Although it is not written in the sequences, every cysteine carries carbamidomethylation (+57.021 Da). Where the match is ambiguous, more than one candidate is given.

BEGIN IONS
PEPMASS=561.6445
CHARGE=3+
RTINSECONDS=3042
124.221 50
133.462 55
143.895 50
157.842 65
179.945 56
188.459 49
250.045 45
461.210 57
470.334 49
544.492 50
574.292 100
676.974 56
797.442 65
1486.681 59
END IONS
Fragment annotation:
m/z 461.210: y4
m/z 574.292: y5
m/z 797.442: b8
Possible identities:
#1 DQGKLAAIVNVIDGNR - 0.60

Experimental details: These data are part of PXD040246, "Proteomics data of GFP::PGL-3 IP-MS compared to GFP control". Source species: Caenorhabditis elegans. The sample: material: embryos; treatment: heat stress (26 °C); extract: GFP-Trap immunoprecipitation. Proteins were subjected to digestion with trypsin. Fragment spectra were generated by HCD and measured on Orbitrap Exploris 480.